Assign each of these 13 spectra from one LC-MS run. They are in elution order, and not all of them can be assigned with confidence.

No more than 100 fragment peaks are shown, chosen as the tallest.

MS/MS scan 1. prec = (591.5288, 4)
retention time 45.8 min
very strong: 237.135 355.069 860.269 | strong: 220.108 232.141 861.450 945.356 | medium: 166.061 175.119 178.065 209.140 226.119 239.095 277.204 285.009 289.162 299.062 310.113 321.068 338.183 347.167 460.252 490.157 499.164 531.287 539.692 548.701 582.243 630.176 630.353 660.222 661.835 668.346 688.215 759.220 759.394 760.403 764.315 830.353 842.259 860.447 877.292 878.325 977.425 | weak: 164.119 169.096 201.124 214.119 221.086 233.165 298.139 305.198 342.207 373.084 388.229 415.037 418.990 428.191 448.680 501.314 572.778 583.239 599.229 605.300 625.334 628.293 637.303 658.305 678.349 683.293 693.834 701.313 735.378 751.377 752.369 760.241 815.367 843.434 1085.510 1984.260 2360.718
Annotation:
175.119: y(1) +R
232.141: y(2) +G
347.167: y(3) +N(deam)
460.252: y(4) +I
531.287: y(5) +A
668.346: y(6) +H
572.778: y(10)++
637.303: y(11)++ +E
693.834: y(12)++ +I
214.119: b(2) +VN
342.207: b(3) +K
701.313: b(6) +DDE
830.353: b(7) +E
977.425: b(8) +F
605.300: y(11)-CH4SO++
628.293: y(11)-H2O++
683.293: b(6)-H2O
Likeliest peptide: VNKDDEEFIESNKM(ox)HAIN(deam)GR [probable, 90%]
Modifications: oxidation on M14 and deamidation on N18
Chemical formula: C98H155N29O37S
Cleavages seen: 13 of 19

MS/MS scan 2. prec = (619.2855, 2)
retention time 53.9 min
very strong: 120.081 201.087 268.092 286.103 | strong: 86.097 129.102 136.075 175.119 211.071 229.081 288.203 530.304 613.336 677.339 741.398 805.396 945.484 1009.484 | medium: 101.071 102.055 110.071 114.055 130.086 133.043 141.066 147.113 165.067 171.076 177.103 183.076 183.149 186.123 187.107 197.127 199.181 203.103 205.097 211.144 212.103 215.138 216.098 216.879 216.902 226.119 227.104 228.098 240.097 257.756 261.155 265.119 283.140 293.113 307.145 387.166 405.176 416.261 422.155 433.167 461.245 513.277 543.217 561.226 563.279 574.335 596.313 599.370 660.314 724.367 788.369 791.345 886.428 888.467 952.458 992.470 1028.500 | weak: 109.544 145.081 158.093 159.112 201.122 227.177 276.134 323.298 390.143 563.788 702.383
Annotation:
175.119: y(1) +R
288.203: y(2) +L
416.261: y(3) +Q
530.304: y(4) +N
677.339: y(5) +M(ox)
805.396: y(6) +Q
952.458: y(7) +F
1009.484: y(8) +G
229.081: b(2) +(+26)-DS
286.103: b(3) +G
433.167: b(4) +F
561.226: b(5) +Q
158.093: y(1)-NH3
513.277: y(4)-NH3
613.336: y(5)-CH4SO
660.314: y(5)-NH3
741.398: y(6)-CH4SO
788.369: y(6)-NH3
888.467: y(7)-CH4SO
945.484: y(8)-CH4SO
992.470: y(8)-NH3
211.071: b(2)-H2O
268.092: b(3)-H2O
543.217: b(5)-H2O
114.055: a(1)
201.087: a(2)
405.176: a(4)
177.103: internal GF-CO
205.097: internal GF
276.134: internal FQ
390.143: internal QM(ox)N
86.097: Imm-L/I
101.071: Imm-Q
120.081: Imm-F
Likeliest peptide: (+26)-DSGFQM(ox)NQLR [probable, 85%]
Modifications: an acetaldehyde adduct on the N-terminus and oxidation on M6
Cleavages seen: 8 of 9

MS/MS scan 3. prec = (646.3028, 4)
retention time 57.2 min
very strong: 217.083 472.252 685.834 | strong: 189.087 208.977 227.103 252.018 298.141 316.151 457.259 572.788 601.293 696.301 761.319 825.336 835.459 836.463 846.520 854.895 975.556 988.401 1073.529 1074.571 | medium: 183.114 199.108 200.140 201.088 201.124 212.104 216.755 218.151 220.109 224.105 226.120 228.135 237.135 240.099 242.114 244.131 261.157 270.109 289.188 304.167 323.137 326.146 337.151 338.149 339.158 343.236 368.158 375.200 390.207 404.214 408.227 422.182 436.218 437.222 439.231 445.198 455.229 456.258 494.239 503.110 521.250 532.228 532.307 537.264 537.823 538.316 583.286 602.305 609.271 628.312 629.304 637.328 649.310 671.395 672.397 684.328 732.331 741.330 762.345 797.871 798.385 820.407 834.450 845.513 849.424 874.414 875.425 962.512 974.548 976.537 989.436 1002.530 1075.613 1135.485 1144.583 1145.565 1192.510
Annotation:
261.157: y(2) +NK
375.200: y(3) +N
472.252: y(4) +P
601.293: y(5) +E
761.319: y(6) +C(cam)
874.414: y(7) +L
244.131: b(2) +KD
741.330: b(13)++
797.871: b(14)++ +L
854.895: b(15)++ +N
455.229: y(4)-NH3
583.286: y(5)-H2O
226.120: b(2)-H2O
227.103: b(2)-NH3
201.088: b(4)-NH3++
337.151: b(6)-H2O++
732.331: b(13)-H2O++
326.146: internal PNN
875.425: y(7) M+1
Likeliest peptide: KDSSLC(cam)K(cam)LC(cam)MGSGLNLC(cam)EPNNK [outside chance, 25%]; KDSSLC(cam)KLC(cam)M(cam)GSGLNLC(cam)EPNNK [outside chance, 5%]

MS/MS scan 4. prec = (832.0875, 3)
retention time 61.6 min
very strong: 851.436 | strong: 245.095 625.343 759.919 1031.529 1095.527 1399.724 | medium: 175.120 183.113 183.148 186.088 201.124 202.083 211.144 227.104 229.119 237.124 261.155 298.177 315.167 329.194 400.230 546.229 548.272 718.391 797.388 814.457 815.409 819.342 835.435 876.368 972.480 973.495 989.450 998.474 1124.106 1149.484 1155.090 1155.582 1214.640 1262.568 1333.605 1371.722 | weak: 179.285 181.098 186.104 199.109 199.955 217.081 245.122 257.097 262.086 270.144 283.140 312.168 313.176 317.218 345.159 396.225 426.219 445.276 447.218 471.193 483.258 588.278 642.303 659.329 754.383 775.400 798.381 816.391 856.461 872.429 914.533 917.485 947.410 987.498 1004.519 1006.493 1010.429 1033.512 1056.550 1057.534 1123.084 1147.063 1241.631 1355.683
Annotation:
175.120: y(1) +R
329.194: y(3) +PG
400.230: y(4) +A
625.343: y(6) +PQ
313.176: y(6)++
754.383: y(7) +E
851.436: y(8) +P
426.219: y(8)++
1006.493: y(18)++
1155.090: y(21)++ +PLS
186.088: b(2) +GQ
283.140: b(3) +P
396.225: b(4) +L
483.258: b(5) +S
1057.534: b(9)
312.168: y(3)-NH3
298.177: internal PLS
775.400: internal PEK(cam)YVT
1155.582: y(21)++ M+1
Likeliest peptide: GQPLSPEK(cam)YVTSAPMPEPQAPGR [uncertain, 55%]; GQPLSPE(cam)KYVTSAPMPEPQAPGR [outside chance, 20%]

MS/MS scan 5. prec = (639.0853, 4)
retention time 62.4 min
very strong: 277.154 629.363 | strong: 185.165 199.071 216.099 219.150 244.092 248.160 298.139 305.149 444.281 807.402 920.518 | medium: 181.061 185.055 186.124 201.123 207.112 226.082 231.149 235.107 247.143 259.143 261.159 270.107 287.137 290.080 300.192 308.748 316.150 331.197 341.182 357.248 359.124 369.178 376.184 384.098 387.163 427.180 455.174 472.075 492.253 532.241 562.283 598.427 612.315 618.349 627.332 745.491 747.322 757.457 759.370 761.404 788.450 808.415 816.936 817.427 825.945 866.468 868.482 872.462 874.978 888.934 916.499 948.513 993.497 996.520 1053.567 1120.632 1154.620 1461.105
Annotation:
629.363: y(6)
757.457: y(7) +K
920.518: y(8) +Y
1120.632: y(10) +SI
874.978: y(15)++
948.513: y(16)++ +F
244.092: b(2) +NE
816.936: y(14)-NH3++
866.468: y(15)-NH3++
226.082: b(2)-H2O
216.099: a(2)
298.139: internal DSL-H2O
300.192: internal SLV
316.150: internal DSL
Likeliest peptide: NEDSLVFVQTDK(cam)SIYKPGQTVK [outside chance, 30%]; NEDSLVFVQTD(cam)KSIYKPGQTVK [outside chance, 10%]

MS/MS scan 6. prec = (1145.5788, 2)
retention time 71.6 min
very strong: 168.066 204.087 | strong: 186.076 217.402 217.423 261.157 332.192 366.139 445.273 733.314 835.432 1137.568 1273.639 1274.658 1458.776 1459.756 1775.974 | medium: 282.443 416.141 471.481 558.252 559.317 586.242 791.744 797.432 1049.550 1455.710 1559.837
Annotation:
261.157: y(2) +NK
332.192: y(3) +A
445.273: y(4) +L
559.317: y(5) +N
835.432: y(7) +FE
1049.550: y(9) +TI
1273.639: y(11) +HS
1458.776: y(12) +K(cam)
1775.974: y(15) +AFV
416.141: b(5)
586.242: b(7) +VA
733.314: b(8) +F
1455.710: b(14)
558.252: a(7)
Likeliest peptide: DGAGDVAFVK(cam)HSTIFENLANK [favoured, 70%]

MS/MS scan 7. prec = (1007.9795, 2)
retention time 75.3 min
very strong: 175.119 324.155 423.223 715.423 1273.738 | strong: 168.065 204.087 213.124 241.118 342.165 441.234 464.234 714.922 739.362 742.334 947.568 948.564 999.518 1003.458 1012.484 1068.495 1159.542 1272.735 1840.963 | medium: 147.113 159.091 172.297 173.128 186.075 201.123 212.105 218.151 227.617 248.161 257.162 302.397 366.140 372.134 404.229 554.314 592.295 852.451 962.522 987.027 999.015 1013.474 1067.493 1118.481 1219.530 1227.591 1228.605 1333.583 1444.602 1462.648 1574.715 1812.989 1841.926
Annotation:
147.113: y(1) +K
218.151: y(2) +A
404.229: y(3) +W
1003.458: y(9)
1118.481: y(10) +D
1219.530: y(11) +T
1333.583: y(12) +N
1574.715: y(14) +LQ
241.118: b(2) +(+26)-DV
342.165: b(3) +T
441.234: b(4) +V
554.314: b(5) +L
1012.484: b(9)
201.123: y(2)-NH3
1444.602: y(13)-NH3
324.155: b(3)-H2O
423.223: b(4)-H2O
213.124: a(2)
159.091: Imm-W
Likeliest peptide: (+26)-DVTVLQNTDGNNNEAWAK [probable, 85%]
Modifications: an acetaldehyde adduct on the N-terminus
Cleavages seen: 11 of 17

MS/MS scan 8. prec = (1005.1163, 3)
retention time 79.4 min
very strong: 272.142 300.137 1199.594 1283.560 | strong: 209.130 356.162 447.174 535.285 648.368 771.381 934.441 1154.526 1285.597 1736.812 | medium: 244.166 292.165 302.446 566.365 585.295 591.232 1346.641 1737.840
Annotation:
771.381: y(7)
934.441: y(8) +Y
1154.526: y(10) +GY
1283.560: y(11) +E
1736.812: y(15)
300.137: b(2) +(+26)-LC(cam)
447.174: b(3) +M(ox)
591.232: b(5) +GS
272.142: a(2)
Likeliest peptide: (+26)-LC(cam)M(ox)GSGLNLC(cam)EPNNKEGYYGYTGAFR [uncertain, 40%]

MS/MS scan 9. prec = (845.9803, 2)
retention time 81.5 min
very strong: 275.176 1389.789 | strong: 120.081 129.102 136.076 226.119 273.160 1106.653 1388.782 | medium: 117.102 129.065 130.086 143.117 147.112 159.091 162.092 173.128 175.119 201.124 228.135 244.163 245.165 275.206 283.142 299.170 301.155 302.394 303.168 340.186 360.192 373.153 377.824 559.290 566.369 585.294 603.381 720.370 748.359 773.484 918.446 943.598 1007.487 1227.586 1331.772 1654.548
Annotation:
147.112: y(1) +K
275.206: y(2) +K
603.381: y(5) +TNL
773.484: y(7) +GI
943.598: y(9) +VA
1106.653: y(10) +Y
1331.772: y(12) +PQ
1388.782: y(13) +G
303.168: b(2) +(+26)-YL
360.192: b(3) +G
585.294: b(5) +PQ
748.359: b(6) +Y
129.102: y(1)-H2O
130.086: y(1)-NH3
162.092: a(1)
275.176: a(2)
720.370: a(6)
129.065: internal AG
226.119: internal PQ
228.135: internal NL
283.142: internal GPQ
136.076: Imm-Y
1389.789: y(13) M+1
Likeliest peptide: (+26)-YLGPQYVAGITNLKK [probable, 85%]
Modifications: an acetaldehyde adduct on the N-terminus
Cleavages seen: 8 of 14

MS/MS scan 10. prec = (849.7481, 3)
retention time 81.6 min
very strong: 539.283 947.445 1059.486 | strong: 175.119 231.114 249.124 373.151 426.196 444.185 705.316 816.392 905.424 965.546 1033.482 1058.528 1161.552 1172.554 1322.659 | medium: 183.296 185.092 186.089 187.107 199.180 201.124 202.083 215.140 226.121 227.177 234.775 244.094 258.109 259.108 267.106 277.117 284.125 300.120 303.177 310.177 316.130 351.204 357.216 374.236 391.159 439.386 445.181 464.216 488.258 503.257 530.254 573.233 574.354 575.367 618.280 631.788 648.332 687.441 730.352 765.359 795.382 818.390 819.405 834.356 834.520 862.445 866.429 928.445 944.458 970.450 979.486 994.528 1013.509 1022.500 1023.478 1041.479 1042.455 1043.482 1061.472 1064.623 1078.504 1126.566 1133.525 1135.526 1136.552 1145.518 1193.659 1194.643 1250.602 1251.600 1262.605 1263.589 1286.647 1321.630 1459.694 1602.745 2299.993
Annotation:
351.204: y(3) +FGK
488.258: y(4) +H
816.392: y(7) +AQE
944.458: y(8) +Q
1059.486: y(9) +N(deam)
530.254: y(9)++
1172.554: y(10) +L
834.356: b(8)
947.445: b(9) +I
1133.525: b(10) +W
631.788: b(11)++ +E
866.429: b(15)++
187.107: y(2)-NH3
464.216: y(8)-NH3++
1041.479: y(9)-H2O
1042.455: y(9)-NH3
Likeliest peptide: SM(ox)GGKEDLIWELLN(deam)QAQEHFGK [probable, 85%]
Modifications: oxidation on M2 and deamidation on N14
Chemical formula: C112H171N29O37S
Cleavages seen: 10 of 21

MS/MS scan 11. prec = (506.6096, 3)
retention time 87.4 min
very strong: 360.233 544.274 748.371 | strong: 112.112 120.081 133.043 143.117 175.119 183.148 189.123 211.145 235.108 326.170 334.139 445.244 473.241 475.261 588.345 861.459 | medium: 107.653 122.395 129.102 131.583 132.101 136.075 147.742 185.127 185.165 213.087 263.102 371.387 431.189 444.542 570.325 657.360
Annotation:
175.119: y(1) +R
360.233: y(3) +GK
475.261: y(4) +D
588.345: y(5) +L
748.371: y(6) +C(cam)
861.459: y(7) +L
211.145: b(2) +(+26)-LA
326.170: b(3) +D
473.241: b(4) +F
544.274: b(5) +A
657.360: b(6) +L
570.325: y(5)-H2O
112.112: a(1)
183.148: a(2)
445.244: a(4)
185.127: internal AL
235.108: internal DF-CO
263.102: internal DF
334.139: internal ADF
120.081: Imm-F
133.043: Imm-C(cam)
Likeliest peptide: (+26)-LADFALLC(cam)LDGKR [probable, 90%]
Modifications: an acetaldehyde adduct on the N-terminus and carbamidomethylation on C8
Cleavages seen: 10 of 12

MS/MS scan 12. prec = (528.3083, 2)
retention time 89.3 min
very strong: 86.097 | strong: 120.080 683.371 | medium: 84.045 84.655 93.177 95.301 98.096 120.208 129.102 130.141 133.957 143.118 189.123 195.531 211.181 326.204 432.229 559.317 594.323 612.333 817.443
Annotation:
189.123: y(2) +GL
326.204: b(3) +(ac)-LVA
612.333: b(6) +ASQ
683.371: b(7) +A
594.323: b(6)-H2O
84.045: Imm-Q-NH3
86.097: Imm-L/I
Likeliest peptide: (ac)-LVAASQAALGL [uncertain, 40%]

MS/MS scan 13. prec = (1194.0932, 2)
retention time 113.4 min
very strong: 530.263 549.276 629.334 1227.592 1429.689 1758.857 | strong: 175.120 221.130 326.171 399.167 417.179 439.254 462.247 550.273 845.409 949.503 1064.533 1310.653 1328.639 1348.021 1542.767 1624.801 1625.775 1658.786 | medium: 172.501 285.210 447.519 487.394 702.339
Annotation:
175.120: y(1) +R
462.247: y(3) +WT
549.276: y(4) +S
949.503: y(8)
1064.533: y(9) +D
1227.592: y(10) +Y
1328.639: y(11) +T
1429.689: y(12) +T
1542.767: y(13) +L
1758.857: y(15) +TD
417.179: b(3) +(ac)-LTC(cam)
530.263: b(4) +L
629.334: b(5) +V
845.409: b(7) +TD
1624.801: b(14)
1310.653: y(11)-H2O
399.167: b(3)-H2O
Likeliest peptide: (ac)-LTC(cam)LVTDLTTYDSVTISWTR [probable, 90%]
Modifications: acetylation on the N-terminus and carbamidomethylation on C3
Chemical formula: C105H167N25O36S
Cleavages seen: 13 of 19

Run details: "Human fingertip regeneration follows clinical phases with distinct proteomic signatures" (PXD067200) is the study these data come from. The sample originates from Homo sapiens. Human fingertip amputations were treated with a silicone finger cap with a reservoir from which wound fluid was collected at regular intervals during regeneration. Wound fluid proteomes were profiled by gel-based LC-MS/MS to characterize four clinically defined regeneration phases (coagulation, hypergranulation, proliferation, epithelialization). Each wound fluid sample was separated on a gel and cut into several regions that were measured separately. Experimental condition: material: wound fluid; clinical group: fingertip amputation wound; treatment: silicone finger cap. The protease used was trypsin. The instrument was Q Exactive HF.